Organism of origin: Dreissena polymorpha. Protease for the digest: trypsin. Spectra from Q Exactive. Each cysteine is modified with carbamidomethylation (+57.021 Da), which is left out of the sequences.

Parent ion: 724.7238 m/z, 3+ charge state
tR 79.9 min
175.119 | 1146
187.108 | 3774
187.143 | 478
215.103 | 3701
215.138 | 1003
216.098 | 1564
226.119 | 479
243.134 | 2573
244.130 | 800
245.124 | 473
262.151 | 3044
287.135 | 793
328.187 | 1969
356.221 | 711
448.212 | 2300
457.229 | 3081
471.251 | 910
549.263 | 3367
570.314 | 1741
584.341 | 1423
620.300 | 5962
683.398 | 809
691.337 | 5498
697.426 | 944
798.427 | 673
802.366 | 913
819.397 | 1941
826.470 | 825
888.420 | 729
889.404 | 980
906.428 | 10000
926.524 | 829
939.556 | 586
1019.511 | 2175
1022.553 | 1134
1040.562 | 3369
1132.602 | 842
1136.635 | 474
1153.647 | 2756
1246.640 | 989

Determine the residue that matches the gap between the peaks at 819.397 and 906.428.
Gap: 87.031 | Match: serine (S) | Residue mass: 87.032

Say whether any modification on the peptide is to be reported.
None.

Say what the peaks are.
- y1, 175.119
- a2, 187.108
- b2, 215.103
- int. LE-CO, 215.138
- y4-NH3++, 216.098
- int. LE, 243.134
- int. DK, 244.130
- y2-NH3, 245.124
- y2, 262.151
- int. SQA, 287.135
- b3, 328.187
- int. LEI, 356.221
- y4, 448.212
- b4, 457.229
- y5, 549.263
- b5, 570.314
- y6, 620.300
- b6, 683.398
- y7, 691.337
- b7, 798.427
- y8-NH3, 802.366
- y8, 819.397
- y9-H2O, 888.420
- y9-NH3, 889.404
- y9, 906.428
- b8, 926.524
- y10, 1019.511
- b9-H2O, 1022.553
- b9, 1040.562
- y11, 1132.602
- b10, 1153.647
- y12, 1246.640

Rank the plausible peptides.
DVLEILDKNLISQAATGESR
ID confidence: almost certain
Alternatives: -

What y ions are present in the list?
y1, y2, y4, y5, y6, y7, y8, y9, y10, y11 and y12.

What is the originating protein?
14-3-3 protein epsilon (DPMN_015430, A0A9D4NB14), residues 99 to 118.